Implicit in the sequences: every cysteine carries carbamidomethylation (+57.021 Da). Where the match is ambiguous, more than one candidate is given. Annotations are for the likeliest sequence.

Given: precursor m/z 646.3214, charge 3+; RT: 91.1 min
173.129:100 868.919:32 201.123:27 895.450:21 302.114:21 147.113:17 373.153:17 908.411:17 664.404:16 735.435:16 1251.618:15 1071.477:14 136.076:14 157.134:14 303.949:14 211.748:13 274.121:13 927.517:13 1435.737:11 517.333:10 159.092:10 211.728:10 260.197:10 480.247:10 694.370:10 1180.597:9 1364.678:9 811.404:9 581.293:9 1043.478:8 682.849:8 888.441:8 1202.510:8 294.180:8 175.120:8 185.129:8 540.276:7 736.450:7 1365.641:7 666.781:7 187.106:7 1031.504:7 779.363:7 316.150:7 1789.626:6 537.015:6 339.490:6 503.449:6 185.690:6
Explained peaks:
y(1) +K 147.11
y(2) +L 260.20
y(5) +GSL 517.33
y(6) +F 664.40
y(7) +A 735.44
y(11) 1251.62
y(12) +L 1364.68
y(12)(2+) 682.85
y(13) +A 1435.74
y(14)(2+) +W 811.40
y(15)(2+) +D 868.92
b(2) +TV 201.12
b(3) +D 316.15
b(8) 908.41
b(9) +Y 1071.48
b(10) +M 1202.51
a(2) 173.13
a(9) 1043.48
AL-CO internal 157.13
AL internal 185.13
DW-CO internal 274.12
DW internal 302.11
DWA internal 373.15
immonium Y 136.08
immonium W 159.09
First choice: TVDWALAEYMAFGSLLK with a sodium ion in place of a proton (+21.982 Da); the site is not settled (confidence 90%)
Measured neutral mass: 1935.942 Da

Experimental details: Origin (species): Mus musculus. The proteins had been digested by trypsin. Fragmentation was carried out by HCD, with Q Exactive HF as the instrument.